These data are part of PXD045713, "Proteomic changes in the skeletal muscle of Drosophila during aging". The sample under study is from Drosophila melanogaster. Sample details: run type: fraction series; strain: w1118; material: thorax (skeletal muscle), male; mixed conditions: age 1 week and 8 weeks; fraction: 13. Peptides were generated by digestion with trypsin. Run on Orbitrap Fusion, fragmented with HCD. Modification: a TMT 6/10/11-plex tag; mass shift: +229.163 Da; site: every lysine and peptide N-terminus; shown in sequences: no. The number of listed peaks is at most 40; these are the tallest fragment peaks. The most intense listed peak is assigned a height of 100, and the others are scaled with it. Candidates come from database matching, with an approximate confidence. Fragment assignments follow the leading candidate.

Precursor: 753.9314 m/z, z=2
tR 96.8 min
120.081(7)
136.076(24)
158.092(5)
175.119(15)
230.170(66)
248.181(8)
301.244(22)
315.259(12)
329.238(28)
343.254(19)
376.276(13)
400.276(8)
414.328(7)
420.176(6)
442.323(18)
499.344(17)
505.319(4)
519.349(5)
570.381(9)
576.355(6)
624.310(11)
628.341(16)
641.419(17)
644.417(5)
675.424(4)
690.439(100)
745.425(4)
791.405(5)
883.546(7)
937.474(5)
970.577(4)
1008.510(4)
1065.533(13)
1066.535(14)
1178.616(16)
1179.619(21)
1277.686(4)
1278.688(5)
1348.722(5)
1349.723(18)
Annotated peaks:
| m/z | ion |
|---|---|
| 175.119 | y(1) +R |
| 624.310 | y(6) |
| 937.474 | y(9) +ALE |
| 1008.510 | y(10) +A |
| 1065.533 | y(11) +G |
| 1178.616 | y(12) +L |
| 329.238 | b(1) +V |
| 442.323 | b(2) +L |
| 499.344 | b(3) +G |
| 570.381 | b(4) +A |
| 641.419 | b(5) +A |
| 883.546 | b(7) +LE |
| 970.577 | b(8) +S |
| 158.092 | y(1)-17 |
| 301.244 | a(1) |
| 414.328 | a(2) |
| 120.081 | imm(F) |
| 230.170 | whole tag |
| 1066.535 | y(11) iso1 |
| 1179.619 | y(12) iso1 |
Candidates, best first: {"VLGAALESFSAGR": 0.99}
Modified residues: only the fixed ones
Molecular formula: C64[13C]4H112N17[15N]O20
Theoretical neutral mass: 1505.8405 Da
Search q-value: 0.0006